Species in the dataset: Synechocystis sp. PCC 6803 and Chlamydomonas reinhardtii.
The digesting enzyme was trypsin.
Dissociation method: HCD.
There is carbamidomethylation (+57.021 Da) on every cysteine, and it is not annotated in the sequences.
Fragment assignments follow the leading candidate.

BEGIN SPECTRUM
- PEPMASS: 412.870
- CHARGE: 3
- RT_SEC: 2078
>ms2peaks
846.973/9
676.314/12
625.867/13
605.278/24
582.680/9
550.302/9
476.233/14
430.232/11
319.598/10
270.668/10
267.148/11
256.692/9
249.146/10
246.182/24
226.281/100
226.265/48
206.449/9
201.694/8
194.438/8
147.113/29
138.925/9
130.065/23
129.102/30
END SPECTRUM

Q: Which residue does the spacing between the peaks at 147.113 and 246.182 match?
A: With a residue mass of 99.068, valine (V) matches the gap of 99.069.

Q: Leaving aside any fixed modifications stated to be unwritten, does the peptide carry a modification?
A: Yes, modified as follows: oxidation on M1.

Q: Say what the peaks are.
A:
| m/z | ion |
|---|---|
| 147.11 | y1 |
| 246.18 | y2 |
| 476.23 | y4 |
| 605.28 | y5 |
| 676.31 | y6 |
| 129.10 | y1-H2O |

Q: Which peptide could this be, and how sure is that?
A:
- M(ox)KVWAEDDVK 0.98

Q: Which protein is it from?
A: 60S ribosomal protein L18a (CHLRE_01g047750v5, A8HN50, Chlamydomonas reinhardtii), residues 32 to 41.

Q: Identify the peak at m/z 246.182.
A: The peak at m/z 246.182 belongs to y2, i.e. the last 2 residues (VK), charge 1+.

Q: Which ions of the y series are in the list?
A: y1, y2, y4, y5 and y6.